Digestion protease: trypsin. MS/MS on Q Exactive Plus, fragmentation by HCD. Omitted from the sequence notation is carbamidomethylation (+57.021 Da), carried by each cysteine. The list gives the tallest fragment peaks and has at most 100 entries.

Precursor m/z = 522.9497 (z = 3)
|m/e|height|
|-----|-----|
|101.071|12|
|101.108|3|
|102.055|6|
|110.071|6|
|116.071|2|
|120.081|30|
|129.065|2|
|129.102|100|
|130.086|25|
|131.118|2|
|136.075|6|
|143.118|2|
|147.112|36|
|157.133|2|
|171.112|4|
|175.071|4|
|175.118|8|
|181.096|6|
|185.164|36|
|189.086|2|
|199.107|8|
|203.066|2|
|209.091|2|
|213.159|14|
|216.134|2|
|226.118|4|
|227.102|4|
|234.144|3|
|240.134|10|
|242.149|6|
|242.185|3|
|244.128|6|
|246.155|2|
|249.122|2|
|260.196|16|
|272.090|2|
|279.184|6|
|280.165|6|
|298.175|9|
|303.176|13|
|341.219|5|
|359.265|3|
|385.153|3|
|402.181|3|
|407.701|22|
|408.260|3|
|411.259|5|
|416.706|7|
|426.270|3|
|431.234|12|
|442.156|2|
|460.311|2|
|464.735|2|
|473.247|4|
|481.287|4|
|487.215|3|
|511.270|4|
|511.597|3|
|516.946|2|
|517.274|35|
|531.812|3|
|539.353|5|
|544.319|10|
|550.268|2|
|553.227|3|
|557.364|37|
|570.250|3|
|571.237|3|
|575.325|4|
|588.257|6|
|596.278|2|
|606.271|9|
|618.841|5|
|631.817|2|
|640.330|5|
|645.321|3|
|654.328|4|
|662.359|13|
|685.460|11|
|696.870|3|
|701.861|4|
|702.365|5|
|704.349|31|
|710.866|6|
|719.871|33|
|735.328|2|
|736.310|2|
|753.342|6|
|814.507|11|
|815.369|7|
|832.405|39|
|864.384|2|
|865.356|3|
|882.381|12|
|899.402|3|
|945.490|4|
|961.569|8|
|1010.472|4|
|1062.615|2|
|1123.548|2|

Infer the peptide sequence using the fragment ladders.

Precursor: m/z 522.9497; charge: 3+; neutral mass: 1565.827 Da.

y series read C-terminus first; origin at water plus a proton (19.018):
y1 147.112: +128.094 = K
y2 260.196: +113.084 = L/I
y3 359.265: +99.069 = V
y4 460.311: +101.046 = T
y5 557.364: +97.053 = P
y6 685.460: +128.096 = K
y7 814.507: +129.047 = E
y8 961.569: +147.062 = F
y9 1062.615: +101.046 = T
Between the last y ion and the whole peptide (MH+): 504.22 = residues left unassigned

b ions read from the N-terminal end; the starting point is a proton (1.007):
b2 244.128: +243.121 = a gap that may be D + K, or G + W, or R + S (this step gives no order)
b? 606.271: +362.143 = residues left unassigned
b? 753.342: +147.071 = F
b? 882.381: +129.039 = E
b? 1010.472: +128.091 = K

The complement of y 1062.615 lies 261.10 from b 244.128: a gap that may be F + N (this step gives no order)

These steps get as far as {243.121}{261.10}TFEKPTVLK, leaving the gaps open. L stands for leucine or isoleucine, which have the same mass.

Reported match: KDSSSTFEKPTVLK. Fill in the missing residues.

243.121 Da is KD, whose residues add up to 243.122.
261.10 Da is SSS, whose residues add up to 261.096.
Whole peptide: calculated 1565.830 Da, measured 1565.827.

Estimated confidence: confident, 99%
Fragment assignments: 129.102 y1-H2O | 557.364 y5 | 185.164 internal VL-CO | 147.112 y1 | 517.274 parent-NH3+++ | 719.871 y13++ | 120.081 imm. F | 130.086 y1-NH3 | 260.196 y2 | 213.159 internal VL | 662.359 y12++ | 882.381 b8 | 685.460 y6 | 814.507 y7 | 298.175 internal PTV | 606.271 b6 | 961.569 y8 | 199.107 internal PT | 753.342 b7 | 280.165 internal PTV-H2O | 181.096 internal PT-H2O | 710.866 b13++ | 102.055 imm. E | 279.184 y5++ | 588.257 b6-H2O | 244.128 b2 | 411.259 internal PTVL | 539.353 y5-H2O | 618.841 y11++ | 702.365 b13-H2O++ isotope | 481.287 y8++ | 227.102 b2-NH3 | 171.112 internal PT-CO | 575.325 y10++ | 1010.472 b9 | 701.861 b13-H2O++ | 175.071 internal SS | 226.118 b2-H2O | 654.328 b12++ | 242.185 y2-H2O | 359.265 y3 | 645.321 b12-H2O++ | 531.812 y9++ | 865.356 b8-NH3 | 101.108 a1 | 426.270 internal KPTV | 487.215 b5-H2O | 203.066 internal DS | 189.086 internal ST | 516.946 parent-H2O+++ | 249.122 internal TF | 1062.615 y9 | 460.311 y4 | 596.278 b11-NH3++ | 216.134 a2 | 736.310 b7-NH3 | 735.328 b7-H2O